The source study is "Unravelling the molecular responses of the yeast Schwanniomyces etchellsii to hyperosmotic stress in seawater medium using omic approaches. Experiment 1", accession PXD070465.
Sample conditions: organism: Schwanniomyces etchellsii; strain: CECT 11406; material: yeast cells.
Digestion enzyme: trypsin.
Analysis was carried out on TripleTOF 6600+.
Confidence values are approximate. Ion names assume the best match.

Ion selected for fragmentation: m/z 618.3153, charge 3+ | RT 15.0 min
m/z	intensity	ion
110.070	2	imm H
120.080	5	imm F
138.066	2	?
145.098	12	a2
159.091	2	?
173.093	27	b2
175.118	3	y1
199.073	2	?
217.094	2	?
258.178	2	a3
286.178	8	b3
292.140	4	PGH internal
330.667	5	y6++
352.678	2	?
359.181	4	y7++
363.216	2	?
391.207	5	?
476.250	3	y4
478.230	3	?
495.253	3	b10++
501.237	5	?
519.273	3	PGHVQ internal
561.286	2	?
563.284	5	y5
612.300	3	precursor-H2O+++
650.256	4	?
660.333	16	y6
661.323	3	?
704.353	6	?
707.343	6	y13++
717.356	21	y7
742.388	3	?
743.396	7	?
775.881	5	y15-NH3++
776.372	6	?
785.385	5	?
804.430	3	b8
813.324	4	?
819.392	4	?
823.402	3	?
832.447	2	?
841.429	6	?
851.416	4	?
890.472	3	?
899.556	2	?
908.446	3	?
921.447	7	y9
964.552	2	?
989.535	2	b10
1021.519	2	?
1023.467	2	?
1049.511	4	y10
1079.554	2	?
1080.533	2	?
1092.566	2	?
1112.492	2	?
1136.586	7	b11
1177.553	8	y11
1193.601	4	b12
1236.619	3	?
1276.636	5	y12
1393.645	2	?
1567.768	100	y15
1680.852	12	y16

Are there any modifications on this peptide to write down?
None.

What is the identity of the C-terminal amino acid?
R, that is, arginine.

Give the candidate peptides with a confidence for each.
TAIPGHVQQGFGPSSVDR
How sure: secure, 99%

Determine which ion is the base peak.
For m/z 1567.768, the assignment is y15: the last 15 residues (PGHVQQGFGPSSVDR), charge 1+.

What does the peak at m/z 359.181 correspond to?
m/z: 359.181 | Ion: y7++ | Description: the last 7 residues (GPSSVDR), charge 2+